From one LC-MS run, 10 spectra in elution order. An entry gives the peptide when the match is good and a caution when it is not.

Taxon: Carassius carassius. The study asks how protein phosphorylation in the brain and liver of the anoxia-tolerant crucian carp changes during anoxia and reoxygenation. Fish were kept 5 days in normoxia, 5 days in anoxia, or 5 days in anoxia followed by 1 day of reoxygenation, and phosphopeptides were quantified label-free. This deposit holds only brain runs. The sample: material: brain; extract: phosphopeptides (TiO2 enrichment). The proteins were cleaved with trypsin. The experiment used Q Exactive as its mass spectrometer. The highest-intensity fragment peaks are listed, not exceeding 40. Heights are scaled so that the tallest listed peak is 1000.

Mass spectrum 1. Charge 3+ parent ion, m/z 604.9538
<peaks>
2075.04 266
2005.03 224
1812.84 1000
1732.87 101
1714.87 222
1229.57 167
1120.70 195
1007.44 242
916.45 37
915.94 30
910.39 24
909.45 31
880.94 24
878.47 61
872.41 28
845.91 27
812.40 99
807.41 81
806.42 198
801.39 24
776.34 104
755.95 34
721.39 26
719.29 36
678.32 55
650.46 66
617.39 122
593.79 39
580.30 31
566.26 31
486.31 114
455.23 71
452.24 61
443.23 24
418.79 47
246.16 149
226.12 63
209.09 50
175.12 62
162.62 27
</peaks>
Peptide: GRESFTKPPC[Carbamidomethyl]S[Phospho]PTLR (confidence 90%)
Mass error: +0.3 ppm
Measured neutral mass: 1811.840 Da
Peak labels: prec 1812.84, y8 1007.44, b7 806.42, b11-H3PO4 1229.57, y4 486.31, y7-H3PO4 812.40, y8-H3PO4++ 455.23, y1 175.12, b8++ 452.24, b6 678.32, y7 910.39, b8-H2O++ 443.23

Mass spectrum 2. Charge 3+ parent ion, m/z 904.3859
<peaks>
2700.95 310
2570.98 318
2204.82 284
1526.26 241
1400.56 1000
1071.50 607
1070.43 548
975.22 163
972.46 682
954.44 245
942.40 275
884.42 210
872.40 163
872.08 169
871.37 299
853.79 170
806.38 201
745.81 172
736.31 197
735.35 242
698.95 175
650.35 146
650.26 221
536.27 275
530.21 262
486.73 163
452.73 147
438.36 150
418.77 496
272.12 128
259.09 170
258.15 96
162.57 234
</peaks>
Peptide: AAEEEPKEEEEEAAVS[Phospho]PAQETTEK (confidence 85%); alternatively something else (confidence 15%)
Mass error: -0.9 ppm
Measured neutral mass: 2710.136 Da
Peak labels: b12 1400.56, y9-H3PO4 972.46, y9 1070.43, y10-H3PO4++ 536.27, b5 530.21, y6 735.35, y7 806.38, b13++ 736.31, int(EE) 259.09, y9-H3PO4++ 486.73, b3 272.12, y2-H2O 258.15

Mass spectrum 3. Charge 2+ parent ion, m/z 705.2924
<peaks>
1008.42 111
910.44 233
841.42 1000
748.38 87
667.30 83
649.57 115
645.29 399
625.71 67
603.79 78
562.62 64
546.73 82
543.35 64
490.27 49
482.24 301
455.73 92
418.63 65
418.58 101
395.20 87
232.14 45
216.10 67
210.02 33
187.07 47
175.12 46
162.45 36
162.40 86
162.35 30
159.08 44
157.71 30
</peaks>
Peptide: DASQS[Phospho]PVYSYGR (confidence 99%)
Mass error: +3.0 ppm
Measured neutral mass: 1408.570 Da
Peak labels: y7 841.42, y5 645.29, y4 482.24, y8-H3PO4 910.44, y8 1008.42, y8-H3PO4++ 455.73, y3 395.20, b7-H3PO4 667.30, int(SQ) 216.10, b2 187.07, y1 175.12, y2 232.14, a2 159.08

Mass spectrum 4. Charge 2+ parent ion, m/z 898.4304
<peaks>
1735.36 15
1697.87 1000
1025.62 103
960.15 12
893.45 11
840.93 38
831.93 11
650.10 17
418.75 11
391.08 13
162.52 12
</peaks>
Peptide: VNSGS[Phospho]MDGLNVTLRPR (confidence 30%); alternatively VNS[Phospho]GSMDGLNVTLRPR (confidence 30%); alternatively something else (confidence 40%)
Measured neutral mass: 1794.846 Da
Peak labels under the best match: y9 1025.62

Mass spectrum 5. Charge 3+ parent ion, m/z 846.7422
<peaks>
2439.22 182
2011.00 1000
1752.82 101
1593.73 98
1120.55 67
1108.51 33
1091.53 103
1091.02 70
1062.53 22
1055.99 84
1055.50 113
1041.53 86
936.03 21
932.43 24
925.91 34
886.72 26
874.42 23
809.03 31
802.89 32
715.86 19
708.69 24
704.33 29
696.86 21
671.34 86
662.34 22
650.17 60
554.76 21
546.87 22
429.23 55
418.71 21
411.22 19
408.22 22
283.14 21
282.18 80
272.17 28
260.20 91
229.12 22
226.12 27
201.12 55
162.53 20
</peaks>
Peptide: LSVEPQIS[Phospho]PDRKPSEDFSADIK (confidence 90%)
Mass error: -0.1 ppm
Measured neutral mass: 2537.205 Da
Peak labels: y18++ 1055.50, y2 260.20, b3-H2O 282.18, b20-H3PO4++ 1091.02, y20-H3PO4++ 1120.55, b4 429.23, b2 201.12, y10 1108.51, y14++ 802.89, y6-H2O 662.34, y10++ 554.76, y12++ 696.86, b4-H2O 411.22, b12++ 715.86

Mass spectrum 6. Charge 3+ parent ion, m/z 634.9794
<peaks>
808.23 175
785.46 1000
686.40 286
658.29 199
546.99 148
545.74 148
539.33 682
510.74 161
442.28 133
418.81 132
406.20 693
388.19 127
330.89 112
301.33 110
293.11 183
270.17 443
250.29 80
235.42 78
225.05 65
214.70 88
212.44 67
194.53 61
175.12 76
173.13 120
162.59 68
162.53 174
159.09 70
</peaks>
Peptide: GGGGSDRAPS[Phospho]PVVFPGLPR (confidence 90%)
Mass error: +0.8 ppm
Measured neutral mass: 1901.916 Da
Peak labels: y7 785.46, y5 539.33, y5++ 270.17, y6 686.40, b8 658.29, b12-H3PO4++ 510.74, y4 442.28, y1 175.12

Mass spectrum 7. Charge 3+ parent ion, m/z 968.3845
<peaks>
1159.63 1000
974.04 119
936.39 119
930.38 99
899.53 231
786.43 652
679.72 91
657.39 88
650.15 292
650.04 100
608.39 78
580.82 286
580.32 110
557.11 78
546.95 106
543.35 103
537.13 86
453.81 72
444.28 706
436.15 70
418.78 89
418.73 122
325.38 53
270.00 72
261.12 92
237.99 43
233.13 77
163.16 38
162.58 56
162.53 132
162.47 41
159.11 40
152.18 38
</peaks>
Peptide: KQGS[Phospho]IDSDM[Oxidation]EDS[Phospho]DC[Carbamidomethyl]PYIENVPSIK (confidence 30%); alternatively KQGSIDS[Phospho]DM[Oxidation]EDS[Phospho]DC[Carbamidomethyl]PYIENVPSIK (confidence 30%); alternatively KQGS[Phospho]IDS[Phospho]DM[Oxidation]EDSDC[Carbamidomethyl]PYIENVPSIK (confidence 30%)
Measured neutral mass: 2902.132 Da
Peak labels under the best match: y10 1159.63, y4 444.28, y7 786.43, y8 899.53, y10++ 580.32, y5 543.35, int(PY) 261.12, y6 657.39, int(PY-CO) 233.13

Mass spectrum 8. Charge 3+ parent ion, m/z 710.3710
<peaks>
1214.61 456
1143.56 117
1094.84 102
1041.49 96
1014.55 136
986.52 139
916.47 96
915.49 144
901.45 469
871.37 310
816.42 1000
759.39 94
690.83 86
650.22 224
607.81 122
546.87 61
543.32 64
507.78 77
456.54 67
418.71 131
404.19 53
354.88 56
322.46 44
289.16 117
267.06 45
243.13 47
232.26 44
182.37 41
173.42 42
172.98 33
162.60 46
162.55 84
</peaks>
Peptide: RPFTDNLGLEAVGIELDNR (confidence 90%)
Mass error: -0.1 ppm
Measured neutral mass: 2128.091 Da
Peak labels: y7 816.42, b8 901.45, b11 1214.61, y8 915.49, y9 986.52, b9 1014.55, b11++ 607.81, y2 289.16, b10 1143.56, y6 759.39, b9++ 507.78, y3 404.19, b4-NH3++ 243.13

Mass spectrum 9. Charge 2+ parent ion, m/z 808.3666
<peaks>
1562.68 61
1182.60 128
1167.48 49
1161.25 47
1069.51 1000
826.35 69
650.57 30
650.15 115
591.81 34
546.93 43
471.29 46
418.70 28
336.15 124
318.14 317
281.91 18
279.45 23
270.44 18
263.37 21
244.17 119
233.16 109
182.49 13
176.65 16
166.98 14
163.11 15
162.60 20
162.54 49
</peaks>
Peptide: TSFIGS[Phospho]DDELGGLPK (confidence 90%)
Mass error: +0.5 ppm
Measured neutral mass: 1614.719 Da
Peak labels: y11-H3PO4 1069.51, b3-H2O 318.14, y12-H3PO4 1182.60, b3 336.15, y2 244.17, y11 1167.48, y5 471.29, y12-H3PO4++ 591.81

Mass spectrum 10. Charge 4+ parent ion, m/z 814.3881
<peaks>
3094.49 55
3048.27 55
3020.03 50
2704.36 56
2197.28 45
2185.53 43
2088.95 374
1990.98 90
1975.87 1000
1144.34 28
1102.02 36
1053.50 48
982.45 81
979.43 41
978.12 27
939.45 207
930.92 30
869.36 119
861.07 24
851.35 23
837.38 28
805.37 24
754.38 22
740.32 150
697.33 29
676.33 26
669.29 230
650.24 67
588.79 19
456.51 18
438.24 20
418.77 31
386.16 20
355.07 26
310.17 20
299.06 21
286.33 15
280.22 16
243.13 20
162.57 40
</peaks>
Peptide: VTQRELS[Phospho]NEHVTESVADLLALEAPM[Oxidation]DYK (confidence 50%); alternatively VT[Phospho]QRELSNEHVTESVADLLALEAPM[Oxidation]DYK (confidence 25%); alternatively VTQRELSNEHVT[Phospho]ESVADLLALEAPM[Oxidation]DYK (confidence 10%); alternatively something else (confidence 15%)
Measured neutral mass: 3253.523 Da
Peak labels under the best match: b17 1975.87, b18 2088.95, y5 669.29, b17-H3PO4++ 939.45, y6 740.32, y7 869.36, b18-H3PO4 1990.98, y8 982.45, y9 1053.50, b17-H2O++ 979.43, b16++ 930.92, y7-CH4SO 805.37, y7-H2O 851.35, int(EL) 243.13, y2 310.17, b10-H3PO4++ 588.79